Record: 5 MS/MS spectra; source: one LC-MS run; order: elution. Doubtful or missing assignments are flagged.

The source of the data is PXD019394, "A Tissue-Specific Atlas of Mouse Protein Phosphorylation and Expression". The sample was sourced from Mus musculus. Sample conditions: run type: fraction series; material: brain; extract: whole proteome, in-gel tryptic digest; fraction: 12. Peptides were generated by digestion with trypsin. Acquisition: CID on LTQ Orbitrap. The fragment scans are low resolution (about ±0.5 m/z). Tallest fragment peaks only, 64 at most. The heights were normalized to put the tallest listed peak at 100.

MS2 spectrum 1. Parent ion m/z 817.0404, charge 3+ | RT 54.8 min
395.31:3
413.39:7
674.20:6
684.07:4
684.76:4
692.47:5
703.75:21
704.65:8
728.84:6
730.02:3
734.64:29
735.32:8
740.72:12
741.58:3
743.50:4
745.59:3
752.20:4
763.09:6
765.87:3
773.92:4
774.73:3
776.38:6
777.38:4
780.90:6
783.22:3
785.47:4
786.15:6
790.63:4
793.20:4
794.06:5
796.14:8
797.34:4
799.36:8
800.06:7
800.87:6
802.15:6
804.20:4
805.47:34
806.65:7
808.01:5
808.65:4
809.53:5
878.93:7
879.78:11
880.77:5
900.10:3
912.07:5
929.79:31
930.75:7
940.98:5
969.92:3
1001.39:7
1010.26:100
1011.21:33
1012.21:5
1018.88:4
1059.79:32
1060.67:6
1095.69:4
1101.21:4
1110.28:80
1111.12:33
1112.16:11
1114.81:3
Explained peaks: 703.75 b13-H2O++ or b13-NH3++, 734.64 y19-H2O+++, 740.72 y19+++, 879.78 y15++, 929.79 y16++, 1010.26 y17++, 1059.79 y18++, 1110.28 y19++
Candidates, best first:
1. TETVC[Carbamidomethyl]TFQ[Deamidated]DGALVQHQQWDGK - speculative, 30%
2. TETVC[Carbamidomethyl]TFQDGALVQ[Deamidated]HQQWDGK - speculative, 30%
3. TETVC[Carbamidomethyl]TFQDGALVQHQQ[Deamidated]WDGK - speculative, 10%
4. TETVC[Carbamidomethyl]TFQDGALVQHQ[Deamidated]QWDGK - speculative, 10%

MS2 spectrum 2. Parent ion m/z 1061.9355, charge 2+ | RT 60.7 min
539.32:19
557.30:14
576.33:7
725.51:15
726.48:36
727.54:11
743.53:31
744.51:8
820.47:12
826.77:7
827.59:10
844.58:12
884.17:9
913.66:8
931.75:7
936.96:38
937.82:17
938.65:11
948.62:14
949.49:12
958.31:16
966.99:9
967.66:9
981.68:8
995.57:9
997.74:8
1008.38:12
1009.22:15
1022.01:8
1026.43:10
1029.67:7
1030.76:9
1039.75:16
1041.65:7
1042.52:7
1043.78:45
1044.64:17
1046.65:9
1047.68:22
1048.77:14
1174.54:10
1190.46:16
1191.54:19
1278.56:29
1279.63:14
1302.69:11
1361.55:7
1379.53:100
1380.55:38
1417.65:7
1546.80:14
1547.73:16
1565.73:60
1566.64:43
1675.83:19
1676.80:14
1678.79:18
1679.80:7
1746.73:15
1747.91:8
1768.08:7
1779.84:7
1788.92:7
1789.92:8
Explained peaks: 539.32 b5-H2O+, 557.30 b5+, 576.33 y6+, 725.51 b6-H2O+, 726.48 b6-NH3+, 727.54 b6-NH3+ isotope, 743.53 b6+, 744.51 b6+ isotope, 820.47 y8+, 827.59 b7-NH3+, 844.58 b7+, 913.66 b8-H2O+, 1029.67 b9-NH3+, 1046.65 b9+, 1174.54 b10+ or y11-NH3+, 1191.54 y11+, 1278.56 y12+, 1279.63 y12+ isotope, 1302.69 b11+, 1361.55 y13-H2O+, 1379.53 y13+, 1380.55 y13+ isotope, 1417.65 b12+, 1546.80 b13+, 1547.73 y14-H2O+, 1565.73 y14+, 1566.64 y14+ isotope, 1675.83 b14+, 1676.80 b14+ isotope, 1678.79 y15+, 1679.80 y15+ isotope, 1746.73 b15+, 1747.91 b15+ isotope, 1779.84 y16+
Candidates, best first:
1. DNLTLWTSDQQDEEAGEGN via the M+1 peak - good, 90%
Theoretical neutral mass: 2120.8771 Da

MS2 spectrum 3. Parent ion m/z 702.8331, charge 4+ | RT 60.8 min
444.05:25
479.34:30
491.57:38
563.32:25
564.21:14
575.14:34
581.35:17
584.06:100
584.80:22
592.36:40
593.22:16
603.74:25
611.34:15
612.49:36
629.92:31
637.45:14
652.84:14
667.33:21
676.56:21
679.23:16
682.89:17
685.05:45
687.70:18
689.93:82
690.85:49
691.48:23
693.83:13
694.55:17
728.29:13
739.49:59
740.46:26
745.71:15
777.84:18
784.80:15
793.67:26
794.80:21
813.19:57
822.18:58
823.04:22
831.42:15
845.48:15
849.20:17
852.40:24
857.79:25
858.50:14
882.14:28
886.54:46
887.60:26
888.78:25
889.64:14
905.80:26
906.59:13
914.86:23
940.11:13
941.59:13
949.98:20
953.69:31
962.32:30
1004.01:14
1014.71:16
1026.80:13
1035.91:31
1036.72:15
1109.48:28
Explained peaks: 479.34 y4+, 491.57 b10++, 563.32 b6+, 584.06 b12++, 592.36 y5+, 593.22 y5+ isotope, 612.49 b13++, 676.56 b7+, 739.49 y6+, 740.46 y6+ isotope, 793.67 y14++, 822.18 y15++, 857.79 y16++, 886.54 y7+, 887.60 y7+ isotope, 949.98 y18++, 962.32 b20++, 1014.71 y8+ or y19-H2O++, 1035.91 b21++
Candidates, best first:
1. HTGPGILSM[Oxidation]ANAGPNTN[Deamidated]GSQFFIC[Carbamidomethyl]TAK - good, 85%
2. HTGPGILSM[Oxidation]ANAGPN[Deamidated]TNGSQFFIC[Carbamidomethyl]TAK - speculative, 5%
Theoretical neutral mass: 2807.3007 Da
Error: +0.9 ppm

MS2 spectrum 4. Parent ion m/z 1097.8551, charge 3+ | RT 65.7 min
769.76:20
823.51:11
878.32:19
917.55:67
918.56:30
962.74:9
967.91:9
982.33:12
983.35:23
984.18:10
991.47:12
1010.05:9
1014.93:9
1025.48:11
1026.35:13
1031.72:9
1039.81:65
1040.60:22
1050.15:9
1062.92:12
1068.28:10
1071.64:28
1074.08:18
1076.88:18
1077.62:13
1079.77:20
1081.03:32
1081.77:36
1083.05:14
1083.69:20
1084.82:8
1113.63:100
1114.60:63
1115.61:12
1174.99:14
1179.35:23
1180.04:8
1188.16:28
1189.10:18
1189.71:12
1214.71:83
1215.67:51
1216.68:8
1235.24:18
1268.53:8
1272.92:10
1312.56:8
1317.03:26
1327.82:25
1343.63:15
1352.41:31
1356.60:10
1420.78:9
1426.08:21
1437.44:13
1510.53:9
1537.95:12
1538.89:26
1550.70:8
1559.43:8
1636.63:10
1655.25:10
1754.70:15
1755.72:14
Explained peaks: -
Candidates, best first: unidentified

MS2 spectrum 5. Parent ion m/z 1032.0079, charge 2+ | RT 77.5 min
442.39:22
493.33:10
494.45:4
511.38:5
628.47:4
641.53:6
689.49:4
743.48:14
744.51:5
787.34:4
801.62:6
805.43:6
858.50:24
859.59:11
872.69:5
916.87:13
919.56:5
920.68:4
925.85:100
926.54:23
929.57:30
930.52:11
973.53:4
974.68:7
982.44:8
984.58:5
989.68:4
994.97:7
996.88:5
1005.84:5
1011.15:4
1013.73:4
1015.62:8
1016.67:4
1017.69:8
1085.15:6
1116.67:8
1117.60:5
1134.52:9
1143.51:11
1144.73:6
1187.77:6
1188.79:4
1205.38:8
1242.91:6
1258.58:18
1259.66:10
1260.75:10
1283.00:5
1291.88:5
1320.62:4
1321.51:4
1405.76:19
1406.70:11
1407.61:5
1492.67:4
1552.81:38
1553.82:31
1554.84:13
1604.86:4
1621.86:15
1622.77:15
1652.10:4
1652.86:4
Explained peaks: 442.39 y4+, 493.33 b5-H2O+, 511.38 b5+, 641.53 b6-NH3+, 743.48 y6+, 744.51 y6+ isotope, 805.43 b7+, 858.50 y7+, 859.59 y7+ isotope, 925.85 y16++, 929.57 y8+, 930.52 y8+ isotope, 1015.62 b9-H2O+, 1116.67 b10-H2O+, 1143.51 y10+, 1187.77 b11-H2O+, 1258.58 y11+, 1259.66 y11+ isotope, 1320.62 b12+, 1321.51 b12+ isotope, 1405.76 y12+, 1406.70 y12+ isotope, 1492.67 b13+, 1552.81 y13+, 1553.82 y13+ isotope, 1604.86 b14-NH3+, 1621.86 b14+, 1622.77 b14+ isotope
Candidates, best first:
1. VNPTVFFDITADD[Carbamidomethyl]EPLGR - tentative, 40%
2. VNPTVFFDITADDE[Carbamidomethyl]PLGR - speculative, 35%